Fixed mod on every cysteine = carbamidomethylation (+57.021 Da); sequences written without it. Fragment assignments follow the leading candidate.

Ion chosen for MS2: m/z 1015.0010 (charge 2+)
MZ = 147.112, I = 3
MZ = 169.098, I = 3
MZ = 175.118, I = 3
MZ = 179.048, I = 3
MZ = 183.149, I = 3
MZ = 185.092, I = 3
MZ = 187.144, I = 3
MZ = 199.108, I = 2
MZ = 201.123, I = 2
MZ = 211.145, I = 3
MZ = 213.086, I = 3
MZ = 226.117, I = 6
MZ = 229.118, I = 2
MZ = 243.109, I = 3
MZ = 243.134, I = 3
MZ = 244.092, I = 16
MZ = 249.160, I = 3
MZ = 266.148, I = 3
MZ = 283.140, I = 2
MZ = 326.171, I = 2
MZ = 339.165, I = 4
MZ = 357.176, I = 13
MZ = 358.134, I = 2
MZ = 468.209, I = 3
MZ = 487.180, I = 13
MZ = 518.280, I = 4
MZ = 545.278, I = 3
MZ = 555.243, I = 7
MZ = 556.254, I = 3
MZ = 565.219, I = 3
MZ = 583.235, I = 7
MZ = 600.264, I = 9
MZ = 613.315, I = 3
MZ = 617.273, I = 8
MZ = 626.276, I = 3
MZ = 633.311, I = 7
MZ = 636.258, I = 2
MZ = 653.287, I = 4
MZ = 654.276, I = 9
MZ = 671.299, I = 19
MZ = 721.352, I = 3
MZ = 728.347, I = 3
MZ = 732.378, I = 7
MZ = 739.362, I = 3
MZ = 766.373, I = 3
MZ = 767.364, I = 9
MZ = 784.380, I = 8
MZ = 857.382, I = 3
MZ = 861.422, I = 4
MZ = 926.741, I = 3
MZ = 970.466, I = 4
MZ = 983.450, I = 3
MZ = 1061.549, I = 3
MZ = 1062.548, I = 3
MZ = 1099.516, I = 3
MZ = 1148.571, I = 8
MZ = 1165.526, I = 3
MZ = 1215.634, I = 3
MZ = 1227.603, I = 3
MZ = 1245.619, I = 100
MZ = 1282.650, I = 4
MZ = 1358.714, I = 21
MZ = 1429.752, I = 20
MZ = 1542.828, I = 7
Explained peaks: {"147.112": "y1", "518.280": "y4", "633.311": "y5", "732.378": "y6", "861.422": "y7", "1061.549": "y9", "1148.571": "y10", "1245.619": "y11", "1358.714": "y12", "1429.752": "y13", "1542.828": "y14", "244.092": "b3", "358.134": "b4", "487.180": "b5", "600.264": "b6", "671.299": "b7", "784.380": "b8", "1227.603": "y11-H2O", "583.235": "b6-NH3", "653.287": "b7-H2O", "654.276": "b7-NH3", "766.373": "b8-H2O", "767.364": "b8-NH3", "183.149": "internal-LP-CO", "185.092": "internal-PS", "201.123": "internal-SI", "211.145": "internal-LP", "229.118": "internal-EV", "243.109": "internal-GAN", "243.134": "internal-EL", "339.165": "internal-NEL-H2O", "357.176": "internal-NEL", "1062.548": "y9+i"}
Putative peptide: DGANELALPSSIEVDELEK, firm
Mass error: -1.2 ppm | Share of listed intensity explained: 76% | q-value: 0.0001 | Protein: Uncharacterized protein (GL50803_0014846, A8BXZ6) | Protein's organism: Giardia intestinalis | Precursor neutral mass: 2027.987 Da | Stretches of unproven order: D1-A3, S11-I12, E16-E18

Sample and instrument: Organism(s): Giardia lamblia ATCC 50803. Digested with trypsin. Spectra from Q Exactive Plus, fragmentation method HCD.